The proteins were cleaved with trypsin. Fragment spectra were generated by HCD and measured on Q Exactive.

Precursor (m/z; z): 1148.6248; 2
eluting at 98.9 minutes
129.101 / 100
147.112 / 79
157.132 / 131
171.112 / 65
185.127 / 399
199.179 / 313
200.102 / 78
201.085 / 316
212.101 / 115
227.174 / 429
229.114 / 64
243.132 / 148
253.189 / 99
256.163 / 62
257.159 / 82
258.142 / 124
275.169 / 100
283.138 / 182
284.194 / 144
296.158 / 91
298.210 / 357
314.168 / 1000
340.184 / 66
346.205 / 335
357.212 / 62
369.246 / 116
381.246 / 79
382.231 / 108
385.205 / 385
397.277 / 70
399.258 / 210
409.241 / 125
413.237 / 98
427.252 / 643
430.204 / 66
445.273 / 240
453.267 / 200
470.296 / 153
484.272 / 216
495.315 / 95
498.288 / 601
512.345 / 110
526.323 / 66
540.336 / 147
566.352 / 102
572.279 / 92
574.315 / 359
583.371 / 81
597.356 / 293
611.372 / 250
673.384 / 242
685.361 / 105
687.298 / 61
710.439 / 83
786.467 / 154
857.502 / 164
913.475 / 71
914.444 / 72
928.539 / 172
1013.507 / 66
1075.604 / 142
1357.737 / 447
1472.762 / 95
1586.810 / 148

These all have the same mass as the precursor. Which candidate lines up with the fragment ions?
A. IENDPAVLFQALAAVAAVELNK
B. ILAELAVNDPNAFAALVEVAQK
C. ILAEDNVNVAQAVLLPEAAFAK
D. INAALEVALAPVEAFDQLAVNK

The answer is B. Number of matched b and y ions: 3 for A, 19 for B, 4 for C and 1 for D.

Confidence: near certain, 99%
Peak labels:
147.112: y1
275.169: y2
346.205: y3
445.273: y4
574.315: y5
673.384: y6
786.467: y7
857.502: y8
928.539: y9
1075.604: y10
1357.737: y13
1472.762: y14
1586.810: y15
227.174: b2
298.210: b3
427.252: b4
540.336: b5
611.372: b6
710.439: b7
129.101: y1-H2O
257.159: y2-H2O
258.142: y2-NH3
409.241: b4-H2O
199.179: a2
399.258: a4
157.132: internal-LA-CO
171.112: internal-AV
185.127: internal-LA
200.102: internal-AQ
201.085: internal-AE
212.101: internal-PN
229.114: internal-VE
243.132: internal-EL
256.163: internal-AAL
283.138: internal-PNA
284.194: internal-LAV
296.158: internal-LAE-H2O
314.168: internal-LAE
385.205: internal-AELA
413.237: internal-ELAV
430.204: internal-PNAF
572.279: internal-PNAFAA